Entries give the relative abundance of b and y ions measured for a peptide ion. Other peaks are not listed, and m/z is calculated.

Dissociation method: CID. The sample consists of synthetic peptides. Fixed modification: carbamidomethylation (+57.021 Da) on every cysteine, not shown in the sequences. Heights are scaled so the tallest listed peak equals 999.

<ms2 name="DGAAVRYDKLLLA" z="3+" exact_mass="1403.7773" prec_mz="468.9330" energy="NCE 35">
<mz_array>173.056 203.139 244.093 285.653 315.130 316.223 336.718 367.185 414.198 418.250 424.698 429.307 488.746 496.300 545.835 557.402 581.353 601.830 616.872 645.382 658.372 672.429 835.492 848.390</mz_array>
<intensity_array>109 33 206 22 98 22 43 54 76 11 510 119 43 130 966 43 999 141 640 239 532 22 22 33</intensity_array>
<ion>"b2" "y2" "b3" "b6^2" "b4" "y3" "y6^2" "b7^2" "b5" "y7^2" "b8^2" "y4" "b9^2" "y8^2" "y9^2" "y5" "y10^2" "b11^2" "y11^2" "y12^2" "b12^2" "y6" "y7" "b8"</ion>
</ms2>

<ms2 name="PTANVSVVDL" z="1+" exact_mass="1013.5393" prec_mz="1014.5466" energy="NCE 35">
<mz_array>384.188 445.266 483.256 570.288 669.357 745.409 768.425 883.452</mz_array>
<intensity_array>270 10 559 200 390 30 639 999</intensity_array>
<ion>"b4" "y4" "b5" "b6" "b7" "y7" "b8" "b9"</ion>
</ms2>

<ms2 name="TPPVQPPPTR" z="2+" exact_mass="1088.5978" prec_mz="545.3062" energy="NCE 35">
<mz_array>175.119 199.108 296.160 348.195 373.219 395.229 446.256 470.272 494.782 523.287 567.325 620.340 695.383 794.452 891.505 915.493</mz_array>
<intensity_array>10 60 20 20 20 80 400 50 400 609 999 20 160 50 430 10</intensity_array>
<ion>"y1" "b2" "b3" "y6^2" "y3" "b4" "y8^2" "y4" "y9^2" "b5" "y5" "b6" "y6" "y7" "y8" "b9"</ion>
</ms2>

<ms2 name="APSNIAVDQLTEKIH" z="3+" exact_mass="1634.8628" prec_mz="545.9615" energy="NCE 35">
<mz_array>156.077 169.097 269.161 314.177 370.172 397.256 434.748 483.256 492.261 526.298 554.293 577.314 627.346 633.856 653.362 690.878 734.394 740.430 768.389 782.920 868.489 896.447</mz_array>
<intensity_array>15 30 15 60 45 60 119 104 104 89 30 328 239 179 60 149 999 119 75 209 15 75</intensity_array>
<ion>"y1" "b2" "y2" "y5^2" "b4" "y3" "y7^2" "b5" "y8^2" "y4" "b6" "y10^2" "y5" "y11^2" "b7" "y12^2" "y13^2" "y6" "b8" "y14^2" "y7" "b9"</ion>
</ms2>

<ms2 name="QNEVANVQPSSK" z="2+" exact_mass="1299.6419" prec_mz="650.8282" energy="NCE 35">
<mz_array>243.109 372.151 418.230 471.220 529.777 542.257 546.288 755.368 759.400 830.437 883.427 929.505 1058.548</mz_array>
<intensity_array>28 83 999 83 166 55 361 83 333 555 166 194 83</intensity_array>
<ion>"b2" "b3" "y4" "b4" "y10^2" "b5" "y5" "b7" "y7" "y8" "b8" "y9" "y10"</ion>
</ms2>

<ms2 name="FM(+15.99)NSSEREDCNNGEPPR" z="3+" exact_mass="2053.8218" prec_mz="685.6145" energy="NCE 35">
<mz_array>272.172 278.148 295.111 369.224 409.154 472.206 496.186 498.267 499.206 529.720 555.289 556.719 636.735 669.331 672.292 693.756 736.813 750.778 779.288 780.329 783.374 823.845 843.810 868.362 880.866 892.336 943.405 954.384 997.404 1112.431 1272.462</mz_array>
<intensity_array>10 20 100 430 30 20 30 40 20 20 200 120 70 100 40 20 30 130 30 190 50 180 260 20 999 10 50 40 10 20 10</intensity_array>
<ion>"y2" "y5^2" "b2" "y3" "b3" "y8^2" "b4" "y4" "b8^2" "y9^2" "y5" "b9^2" "b10^2" "y6" "y11^2" "b11^2" "y12^2" "b12^2" "b13^2" "y13^2" "y7" "y14^2" "b14^2" "b7" "y15^2" "b15^2" "y8" "y16^2" "b8" "b9" "b10"</ion>
</ms2>

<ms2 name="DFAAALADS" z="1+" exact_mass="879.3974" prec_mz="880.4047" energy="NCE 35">
<mz_array>334.140 405.177 476.214 547.272 589.298 618.309 660.335 775.362</mz_array>
<intensity_array>20 50 250 130 649 40 999 749</intensity_array>
<ion>"b3" "b4" "b5" "y6" "b6" "y7" "b7" "b8"</ion>
</ms2>

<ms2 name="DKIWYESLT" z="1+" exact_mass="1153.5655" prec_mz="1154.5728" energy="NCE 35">
<mz_array>543.293 612.288 706.356 798.367 835.398 922.430 1035.515 1039.546</mz_array>
<intensity_array>50 10 110 40 210 200 999 60</intensity_array>
<ion>"b4" "y5" "b5" "y6" "b6" "b7" "b8" "y8"</ion>
</ms2>

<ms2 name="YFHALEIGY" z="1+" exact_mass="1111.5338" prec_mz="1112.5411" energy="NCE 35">
<mz_array>448.198 519.235 632.319 761.362 802.409 874.446 931.467 949.478</mz_array>
<intensity_array>60 100 160 569 100 999 390 20</intensity_array>
<ion>"b3" "b4" "b5" "b6" "y7" "b7" "b8" "y8"</ion>
</ms2>